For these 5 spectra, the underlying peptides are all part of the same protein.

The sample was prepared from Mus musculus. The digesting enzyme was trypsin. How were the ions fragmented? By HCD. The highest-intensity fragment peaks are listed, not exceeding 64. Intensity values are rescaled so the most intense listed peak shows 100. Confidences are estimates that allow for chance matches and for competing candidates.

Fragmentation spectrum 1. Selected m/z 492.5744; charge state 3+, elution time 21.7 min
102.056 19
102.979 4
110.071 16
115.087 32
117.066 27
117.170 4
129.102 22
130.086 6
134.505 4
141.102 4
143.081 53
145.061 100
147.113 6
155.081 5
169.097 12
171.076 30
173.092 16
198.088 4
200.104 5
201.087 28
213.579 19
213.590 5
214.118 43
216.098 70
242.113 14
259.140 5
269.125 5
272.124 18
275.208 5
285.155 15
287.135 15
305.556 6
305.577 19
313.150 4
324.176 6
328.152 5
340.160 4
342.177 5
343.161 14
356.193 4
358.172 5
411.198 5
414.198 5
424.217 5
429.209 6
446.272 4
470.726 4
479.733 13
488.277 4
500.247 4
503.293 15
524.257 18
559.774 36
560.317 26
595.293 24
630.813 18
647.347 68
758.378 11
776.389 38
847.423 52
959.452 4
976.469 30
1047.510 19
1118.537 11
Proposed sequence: SGAAAAAEAESGGGGGKK (99%)
Fragment matches: 102.056 -> Imm-E, 115.087 -> internal AA-CO, 117.066 -> a2, 129.102 -> y1-H2O, 130.086 -> y1-NH3, 143.081 -> internal AA, 145.061 -> b2, 147.113 -> y1, 173.092 -> internal AE-CO, 198.088 -> b3-H2O, 200.104 -> internal GAA, 201.087 -> internal AE, 214.118 -> internal AAA, 216.098 -> b3, 259.140 -> a4, 269.125 -> b4-H2O, 272.124 -> internal AAE, 275.208 -> y2, 285.155 -> internal AAAA, 287.135 -> b4, 324.176 -> y8 2+, 340.160 -> b5-H2O, 343.161 -> internal AAAE, 358.172 -> b5, 411.198 -> b6-H2O, 424.217 -> y10 2+, 429.209 -> b6, 446.272 -> y5, 479.733 -> y11-H2O 2+, 500.247 -> b7, 503.293 -> y6, 524.257 -> y12 2+, 559.774 -> y13 2+, 560.317 -> y7, 595.293 -> y14 2+, 630.813 -> y15 2+, 647.347 -> y8, 758.378 -> y9-H2O, 776.389 -> y9, 847.423 -> y10, 976.469 -> y11, 1047.510 -> y12, 1118.537 -> y13

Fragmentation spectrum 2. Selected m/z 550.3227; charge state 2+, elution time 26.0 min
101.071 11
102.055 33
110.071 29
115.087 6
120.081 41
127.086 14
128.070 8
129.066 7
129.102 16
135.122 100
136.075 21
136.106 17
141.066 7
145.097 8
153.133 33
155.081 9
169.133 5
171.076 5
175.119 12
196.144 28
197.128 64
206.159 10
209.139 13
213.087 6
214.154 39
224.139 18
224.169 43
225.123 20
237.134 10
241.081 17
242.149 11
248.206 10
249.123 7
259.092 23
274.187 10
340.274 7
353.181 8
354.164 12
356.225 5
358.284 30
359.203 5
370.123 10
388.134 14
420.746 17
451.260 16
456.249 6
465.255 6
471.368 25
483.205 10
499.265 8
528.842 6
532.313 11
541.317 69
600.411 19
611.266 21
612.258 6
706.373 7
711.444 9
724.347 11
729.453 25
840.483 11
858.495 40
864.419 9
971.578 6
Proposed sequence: QLEEEIK[Label:13C(6)]AK[Label:13C(6)] (99%)
Fragment matches: 101.071 -> a1, 102.055 -> Imm-E, 135.122 -> y1-H2O, 136.106 -> y1-NH3, 153.133 -> y1, 206.159 -> y2-H2O, 214.154 -> a2, 224.139 -> b2-H2O, 224.169 -> y2, 225.123 -> b2-NH3, 241.081 -> internal EE-H2O, 242.149 -> b2, 248.206 -> internal IK[Label:13C(6)], 259.092 -> internal EE, 340.274 -> y3-H2O, 353.181 -> b3-H2O, 354.164 -> b3-NH3, 356.225 -> y6-H2O 2+, 358.284 -> y3, 370.123 -> internal EEE-H2O, 388.134 -> internal EEE, 420.746 -> y7-H2O 2+, 465.255 -> b8-H2O 2+, 471.368 -> y4, 483.205 -> b4-NH3, 541.317 -> parent-H2O 2+, 600.411 -> y5, 611.266 -> b5-H2O, 711.444 -> y6-H2O, 724.347 -> b6-H2O, 729.453 -> y6, 840.483 -> y7-H2O, 858.495 -> y7, 971.578 -> y8

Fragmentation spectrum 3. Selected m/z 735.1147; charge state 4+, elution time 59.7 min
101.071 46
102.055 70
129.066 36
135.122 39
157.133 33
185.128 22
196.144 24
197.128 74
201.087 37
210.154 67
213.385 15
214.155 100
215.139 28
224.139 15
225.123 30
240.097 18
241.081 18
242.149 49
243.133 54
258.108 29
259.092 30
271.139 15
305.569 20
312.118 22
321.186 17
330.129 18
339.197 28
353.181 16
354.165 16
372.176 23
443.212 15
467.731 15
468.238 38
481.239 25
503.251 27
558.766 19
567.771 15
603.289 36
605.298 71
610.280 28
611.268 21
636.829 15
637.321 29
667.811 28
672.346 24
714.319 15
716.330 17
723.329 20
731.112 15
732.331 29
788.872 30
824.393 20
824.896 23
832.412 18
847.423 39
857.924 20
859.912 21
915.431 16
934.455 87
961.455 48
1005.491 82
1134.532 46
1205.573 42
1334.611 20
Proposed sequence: QIEQEK[Label:13C(6)]SELQAALEEAEASLEHEEGK[Label:13C(6)] (99%)
Fragment matches: 101.071 -> a1, 102.055 -> Imm-E, 135.122 -> y1-H2O, 157.133 -> internal AL-CO, 185.128 -> internal AL, 201.087 -> internal EA, 210.154 -> y2, 214.155 -> a2, 215.139 -> internal IE-CO, 224.139 -> b2-H2O, 225.123 -> b2-NH3, 240.097 -> internal EQ-H2O, 241.081 -> internal EE-H2O, 242.149 -> b2, 243.133 -> internal IE, 258.108 -> internal EQ, 259.092 -> internal EE, 271.139 -> internal QAA, 312.118 -> internal EEA-H2O, 321.186 -> y3-H2O, 330.129 -> internal EEA, 339.197 -> y3, 353.181 -> b3-H2O, 354.165 -> b3-NH3, 372.176 -> internal LEE, 443.212 -> internal ALEE, 467.731 -> y8 2+, 468.238 -> y4, 481.239 -> b4-H2O, 503.251 -> y9 2+, 558.766 -> y10-H2O 2+, 567.771 -> y10 2+, 603.289 -> y11 2+, 605.298 -> y5, 610.280 -> b5-H2O, 611.268 -> b5-NH3, 636.829 -> b11-H2O 2+, 637.321 -> b11-NH3 2+, 667.811 -> y12 2+, 672.346 -> b12-H2O 2+, 716.330 -> y6-H2O, 723.329 -> y13-H2O 2+, 732.331 -> y13 2+, 788.872 -> y14 2+, 824.393 -> y15 2+, 824.896 -> y15 2+ isotope, 832.412 -> b7-NH3, 847.423 -> y7, 857.924 -> b15-H2O 2+, 859.912 -> y16 2+, 915.431 -> y17-NH3 2+, 934.455 -> y8, 961.455 -> b8-NH3, 1005.491 -> y9, 1134.532 -> y10, 1205.573 -> y11, 1334.611 -> y12

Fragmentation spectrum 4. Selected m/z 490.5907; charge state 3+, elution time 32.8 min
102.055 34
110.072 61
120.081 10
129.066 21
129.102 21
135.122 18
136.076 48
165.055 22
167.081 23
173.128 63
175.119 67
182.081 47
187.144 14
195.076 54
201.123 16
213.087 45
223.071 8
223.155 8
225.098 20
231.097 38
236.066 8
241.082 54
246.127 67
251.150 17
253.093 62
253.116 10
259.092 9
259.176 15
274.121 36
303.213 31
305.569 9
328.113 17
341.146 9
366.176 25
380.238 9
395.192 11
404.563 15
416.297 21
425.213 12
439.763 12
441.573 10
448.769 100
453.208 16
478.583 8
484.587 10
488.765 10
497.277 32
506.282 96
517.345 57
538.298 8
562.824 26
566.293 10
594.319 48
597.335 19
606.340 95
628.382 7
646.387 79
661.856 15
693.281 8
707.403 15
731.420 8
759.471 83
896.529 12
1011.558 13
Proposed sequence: EESLDHLETLKR (99%)
Fragment matches: 102.055 -> a1, 110.072 -> Imm-H, 173.128 -> internal SL-CO, 175.119 -> y1, 201.123 -> internal SL, 223.155 -> internal HL-CO, 225.098 -> internal DH-CO, 231.097 -> a2, 241.082 -> b2-H2O, 251.150 -> internal HL, 253.093 -> internal DH, 259.092 -> b2, 259.176 -> y4 2+, 303.213 -> y2, 328.113 -> b3-H2O, 366.176 -> internal LDH, 380.238 -> y6 2+, 404.563 -> y10 3+, 416.297 -> y3, 439.763 -> y7-H2O 2+, 448.769 -> y7 2+, 453.208 -> internal SLDH, 484.587 -> parent-H2O 3+, 497.277 -> y8-H2O 2+, 506.282 -> y8 2+, 517.345 -> y4, 562.824 -> y9 2+, 597.335 -> y10-H2O 2+, 606.340 -> y10 2+, 628.382 -> y5-H2O, 646.387 -> y5, 661.856 -> y11-H2O 2+, 693.281 -> b6-H2O, 759.471 -> y6, 896.529 -> y7, 1011.558 -> y8

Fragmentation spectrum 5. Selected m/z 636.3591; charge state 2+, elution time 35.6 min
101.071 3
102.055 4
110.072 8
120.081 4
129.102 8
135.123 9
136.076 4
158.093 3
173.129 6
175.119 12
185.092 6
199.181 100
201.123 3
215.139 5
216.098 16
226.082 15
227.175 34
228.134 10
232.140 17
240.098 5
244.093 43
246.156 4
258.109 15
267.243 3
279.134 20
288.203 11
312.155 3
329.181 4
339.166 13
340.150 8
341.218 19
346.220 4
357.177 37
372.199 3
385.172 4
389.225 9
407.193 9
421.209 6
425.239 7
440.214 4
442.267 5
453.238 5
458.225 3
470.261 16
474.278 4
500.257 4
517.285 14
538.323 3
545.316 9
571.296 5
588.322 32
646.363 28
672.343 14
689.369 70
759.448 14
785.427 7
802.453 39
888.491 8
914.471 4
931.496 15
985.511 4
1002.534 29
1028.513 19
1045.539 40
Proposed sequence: LINELTAQR[Deamidated]GR (90%)
Fragment matches: 101.071 -> Imm-Q, 102.055 -> Imm-E, 158.093 -> y1-NH3, 175.119 -> y1, 199.181 -> a2, 215.139 -> internal LT, 216.098 -> internal NE-CO, 226.082 -> internal NE-H2O, 227.175 -> b2, 228.134 -> internal IN, 232.140 -> y2, 244.093 -> internal NE, 339.166 -> internal INE-H2O, 341.218 -> b3, 357.177 -> internal INE, 372.199 -> y3-NH3, 389.225 -> y3, 442.267 -> a4, 453.238 -> b4-NH3, 458.225 -> internal NELT, 470.261 -> b4, 500.257 -> y4-NH3, 517.285 -> y4, 571.296 -> y5-NH3, 588.322 -> y5, 672.343 -> y6-NH3, 689.369 -> y6, 785.427 -> y7-NH3, 802.453 -> y7, 914.471 -> y8-NH3, 931.496 -> y8, 1028.513 -> y9-NH3, 1045.539 -> y9

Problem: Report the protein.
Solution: Myosin-1 (Myh1, Q5SX40).